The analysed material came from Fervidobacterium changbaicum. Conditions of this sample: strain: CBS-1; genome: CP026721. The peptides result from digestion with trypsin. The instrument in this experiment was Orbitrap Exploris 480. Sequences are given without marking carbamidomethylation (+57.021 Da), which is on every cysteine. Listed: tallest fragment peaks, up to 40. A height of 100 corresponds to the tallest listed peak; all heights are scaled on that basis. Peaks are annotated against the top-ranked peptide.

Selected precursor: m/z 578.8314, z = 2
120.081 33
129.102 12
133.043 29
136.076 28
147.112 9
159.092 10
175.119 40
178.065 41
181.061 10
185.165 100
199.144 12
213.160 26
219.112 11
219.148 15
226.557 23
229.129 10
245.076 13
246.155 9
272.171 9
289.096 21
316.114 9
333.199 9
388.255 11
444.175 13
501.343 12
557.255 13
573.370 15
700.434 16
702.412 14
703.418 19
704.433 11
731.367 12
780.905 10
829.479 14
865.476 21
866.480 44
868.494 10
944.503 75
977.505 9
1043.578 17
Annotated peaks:
y1 147.11
y3 388.26
y4 501.34
y6 700.43
y7 829.48
y8 944.50
y9 1043.58
b2 213.16
y1-H2O 129.10
a2 185.17
int. DEA 316.11
int. DEAQ 444.18
Candidate sequences:
- IVDEAQIQIK: 99%
PTMs: none
Chemical formula: C51H89N13O17
Calculated monoisotopic mass: 1155.6499 Da
Precursor mass error: -1.5 ppm
Matched intensity: 39%
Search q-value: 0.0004
Protein: Type II/III secretion system secretin-like domain-containing protein (CBS1_05885, A0ABX5QSD1)
Residues: 1395-1404
Protein's organism: Fervidobacterium changbaicum
Measured neutral mass: 1155.648 Da